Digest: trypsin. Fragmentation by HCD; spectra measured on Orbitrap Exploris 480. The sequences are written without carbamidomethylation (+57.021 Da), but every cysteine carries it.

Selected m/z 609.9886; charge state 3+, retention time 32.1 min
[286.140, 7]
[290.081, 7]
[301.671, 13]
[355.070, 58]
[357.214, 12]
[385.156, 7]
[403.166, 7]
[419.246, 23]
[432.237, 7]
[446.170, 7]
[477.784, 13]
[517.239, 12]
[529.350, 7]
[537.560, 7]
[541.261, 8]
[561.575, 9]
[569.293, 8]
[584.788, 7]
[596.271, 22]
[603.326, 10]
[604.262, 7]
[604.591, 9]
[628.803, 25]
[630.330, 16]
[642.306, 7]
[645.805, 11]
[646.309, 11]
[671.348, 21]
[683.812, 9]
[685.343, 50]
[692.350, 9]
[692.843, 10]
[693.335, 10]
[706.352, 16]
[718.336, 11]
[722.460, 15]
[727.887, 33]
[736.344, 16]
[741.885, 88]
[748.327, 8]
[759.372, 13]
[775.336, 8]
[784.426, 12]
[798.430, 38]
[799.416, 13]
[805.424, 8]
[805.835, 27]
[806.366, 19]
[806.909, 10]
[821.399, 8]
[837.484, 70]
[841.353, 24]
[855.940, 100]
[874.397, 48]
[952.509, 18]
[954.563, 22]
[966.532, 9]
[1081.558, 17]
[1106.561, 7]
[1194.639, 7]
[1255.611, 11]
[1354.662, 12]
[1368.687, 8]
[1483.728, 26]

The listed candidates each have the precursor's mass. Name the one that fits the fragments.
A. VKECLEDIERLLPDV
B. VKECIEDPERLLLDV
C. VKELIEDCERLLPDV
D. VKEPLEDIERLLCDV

Answer: B, VKECIEDPERLLLDV.

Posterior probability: 99%
Ion assignments: 855.940 (b14++), 741.885 (b12++), 685.343 (b11++), 874.397 (b7), 798.430 (b13++), 628.803 (b10++), 954.563 (y8), 630.330 (b5), 722.460 (int(PERLLL)), 759.372 (b6), 477.784 (y8++), 517.239 (b4), 357.214 (b3), 403.166 (int(ECI)), 385.156 (int(ECI-H2O))
Apparently also in the isolation window: NKDFTDRDAQVLGLSTDSEFVHHAWR, 5+, precursor 609.70. Ions: 432.237 (y3), 569.293 (y4), 706.352 (y5), 805.424 (y6)